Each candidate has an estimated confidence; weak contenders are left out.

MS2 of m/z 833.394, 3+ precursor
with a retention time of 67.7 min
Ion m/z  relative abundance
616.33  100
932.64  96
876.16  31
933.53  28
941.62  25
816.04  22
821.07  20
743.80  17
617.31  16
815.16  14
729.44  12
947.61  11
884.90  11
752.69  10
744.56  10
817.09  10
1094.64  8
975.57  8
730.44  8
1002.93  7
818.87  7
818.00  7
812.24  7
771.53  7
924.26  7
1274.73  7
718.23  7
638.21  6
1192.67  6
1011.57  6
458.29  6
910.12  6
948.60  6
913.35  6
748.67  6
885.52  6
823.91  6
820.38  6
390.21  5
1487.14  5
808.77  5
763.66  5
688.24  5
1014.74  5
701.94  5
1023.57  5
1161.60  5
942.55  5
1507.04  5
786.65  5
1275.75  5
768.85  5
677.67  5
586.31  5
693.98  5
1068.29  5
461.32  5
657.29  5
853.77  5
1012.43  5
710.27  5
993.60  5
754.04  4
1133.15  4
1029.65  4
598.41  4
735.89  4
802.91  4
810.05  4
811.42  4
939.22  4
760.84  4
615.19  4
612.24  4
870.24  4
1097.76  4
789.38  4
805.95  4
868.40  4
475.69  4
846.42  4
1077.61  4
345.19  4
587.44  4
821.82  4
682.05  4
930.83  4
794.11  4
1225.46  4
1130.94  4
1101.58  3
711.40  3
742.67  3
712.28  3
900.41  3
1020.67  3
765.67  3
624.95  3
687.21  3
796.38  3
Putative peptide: NTELQANENFIETYTIPENEK at M+1
Certainty: 85%
Could also be: none of these, probability 15%
Calculated monoisotopic mass: 2496.1656 Da | Observed mass: 2497.160 Da (M+1 peak) | Order not fixed by the main ion series: N1-E3, N9-F10, Y14-T15, P17-E18, N19-K21
Peak identities:
  345.19 b3
  390.21 y3
  458.29 b4
  586.31 b5
  616.33 y5
  617.31 y5 M+1
  657.29 b6
  729.44 y6
  743.80 b13-H2O++
  752.69 b13++
  771.53 b7
  876.16 b15-H2O++
  884.90 b15++
  900.41 b8
  932.64 b16-H2O++
  941.62 b16++
  947.61 y16-H2O++
  975.57 y8-H2O
  993.60 y8
  1020.67 y17++
  1094.64 y9
  1161.60 b10
  1274.73 b11
  1275.75 b11 M+1

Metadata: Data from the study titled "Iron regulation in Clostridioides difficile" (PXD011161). Material from Clostridioides difficile 050-P50-2011 was analysed. Sample details: material: cells (cytoplasmic proteome); genotype: wild type; treatment: high iron; dose: 15 µM iron; time: exponential growth phase; medium: Clostridium difficile minimal medium (CDMM). Digested with trypsin. Recorded with CID fragmentation (instrument: LTQ Orbitrap Elite). Low-resolution MS/MS; allow 0.5 m/z on fragment masses.